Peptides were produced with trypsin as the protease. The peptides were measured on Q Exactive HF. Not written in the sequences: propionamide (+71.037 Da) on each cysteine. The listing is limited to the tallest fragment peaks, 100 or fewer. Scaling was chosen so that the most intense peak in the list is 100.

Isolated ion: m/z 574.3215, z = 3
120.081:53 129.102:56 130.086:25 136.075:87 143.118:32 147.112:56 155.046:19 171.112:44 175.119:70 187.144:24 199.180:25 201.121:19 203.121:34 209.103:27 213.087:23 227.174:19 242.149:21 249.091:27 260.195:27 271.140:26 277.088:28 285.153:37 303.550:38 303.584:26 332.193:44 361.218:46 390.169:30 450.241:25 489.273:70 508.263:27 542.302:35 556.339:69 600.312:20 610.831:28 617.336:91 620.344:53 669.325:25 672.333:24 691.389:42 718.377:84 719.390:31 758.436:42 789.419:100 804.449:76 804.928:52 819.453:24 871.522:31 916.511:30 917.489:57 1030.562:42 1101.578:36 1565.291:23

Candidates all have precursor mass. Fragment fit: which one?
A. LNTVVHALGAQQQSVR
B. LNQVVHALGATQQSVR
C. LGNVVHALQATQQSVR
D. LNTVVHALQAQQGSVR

Choice C (LGNVVHALQATQQSVR). Series b and y, matched ions: 5 for A, 9 for B, 13 for C and 3 for D.

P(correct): 99%
Annotated peaks: 789.42 y7; 617.34 y5; 718.38 y6; 804.45 y15²⁺; 489.27 y4; 175.12 y1; 917.49 y8; 620.34 b6; 361.22 y3; 171.11 b2; 691.39 b7; 1030.56 y9; 285.15 b3; 542.30 y10-H2O²⁺; 143.12 a2; 610.83 y11-H2O²⁺; 209.10 internal-HA; 271.14 internal-GNV; 450.24 y8-H2O²⁺; 242.15 internal-LQ; 600.31 y5-NH3